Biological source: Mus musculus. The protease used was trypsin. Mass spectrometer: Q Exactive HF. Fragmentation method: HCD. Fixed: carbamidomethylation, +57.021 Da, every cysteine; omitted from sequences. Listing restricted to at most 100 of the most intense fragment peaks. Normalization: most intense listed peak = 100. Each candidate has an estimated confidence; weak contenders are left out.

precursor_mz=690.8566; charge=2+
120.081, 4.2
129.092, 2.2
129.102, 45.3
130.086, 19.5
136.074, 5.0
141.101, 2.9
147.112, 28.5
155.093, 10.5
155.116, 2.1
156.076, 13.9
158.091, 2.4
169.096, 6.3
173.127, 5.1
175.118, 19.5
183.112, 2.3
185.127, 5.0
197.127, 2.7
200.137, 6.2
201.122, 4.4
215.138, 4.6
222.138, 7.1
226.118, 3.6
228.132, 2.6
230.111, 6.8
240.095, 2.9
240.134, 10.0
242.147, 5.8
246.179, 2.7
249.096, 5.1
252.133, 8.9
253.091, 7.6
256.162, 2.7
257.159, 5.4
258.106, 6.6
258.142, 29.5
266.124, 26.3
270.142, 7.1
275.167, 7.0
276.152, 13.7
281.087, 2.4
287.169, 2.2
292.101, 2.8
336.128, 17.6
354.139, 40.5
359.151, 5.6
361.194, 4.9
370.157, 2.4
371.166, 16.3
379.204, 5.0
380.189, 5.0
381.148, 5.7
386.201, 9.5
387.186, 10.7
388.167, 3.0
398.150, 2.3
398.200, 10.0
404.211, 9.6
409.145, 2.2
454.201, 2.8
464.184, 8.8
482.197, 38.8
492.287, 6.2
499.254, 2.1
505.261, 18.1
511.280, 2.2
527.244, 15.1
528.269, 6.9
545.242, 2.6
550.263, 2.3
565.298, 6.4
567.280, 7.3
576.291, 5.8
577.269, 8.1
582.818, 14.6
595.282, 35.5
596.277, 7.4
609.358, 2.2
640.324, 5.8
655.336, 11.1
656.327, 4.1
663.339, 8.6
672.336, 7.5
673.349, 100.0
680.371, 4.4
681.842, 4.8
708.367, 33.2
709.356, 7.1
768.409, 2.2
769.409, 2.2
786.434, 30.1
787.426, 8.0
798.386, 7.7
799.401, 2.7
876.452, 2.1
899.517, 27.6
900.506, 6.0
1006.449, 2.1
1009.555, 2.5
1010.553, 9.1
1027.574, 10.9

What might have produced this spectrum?
TDHQLLPATQEK
Match confidence: very strong

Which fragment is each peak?
147.112 = y(1) | 276.152 = y(2) | 404.211 = y(3) | 505.261 = y(4) | 576.291 = y(5) | 673.349 = y(6) | 786.434 = y(7) | 899.517 = y(8) | 1027.574 = y(9) | 582.818 = y(10) 2+ | 640.324 = y(11) 2+ | 354.139 = b(3) | 482.197 = b(4) | 595.282 = b(5) | 708.367 = b(6) | 876.452 = b(8) | 129.102 = y(1)-H2O | 130.086 = y(1)-NH3 | 258.142 = y(2)-H2O | 386.201 = y(3)-H2O | 387.186 = y(3)-NH3 | 655.336 = y(6)-H2O | 656.327 = y(6)-NH3 | 769.409 = y(7)-NH3 | 1009.555 = y(9)-H2O | 1010.553 = y(9)-NH3 | 336.128 = b(3)-H2O | 464.184 = b(4)-H2O | 577.269 = b(5)-H2O | 454.201 = a(4) | 680.371 = a(6) | 681.842 = p-H2O 2+ | 141.101 = int(PA-CO) | 169.096 = int(PA) | 230.111 = int(TQ) | 240.095 = int(QE-H2O) | 242.147 = int(QL) | 252.133 = int(PAT-H2O) | 253.091 = int(DH) | 258.106 = int(QE) | 266.124 = int(HQ) | 270.142 = int(PAT) | 379.204 = int(HQL) | 381.148 = int(DHQ) | 398.200 = int(PATQ) | 492.287 = int(HQLL) | 527.244 = int(PATQE)

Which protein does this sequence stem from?
Threonine--tRNA ligase 2, cytoplasmic (Tars3, Q8BLY2), residues 132 to 143.

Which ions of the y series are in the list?
y1, y2, y3, y4, y5, y6, y7, y8, y9, y10 and y11.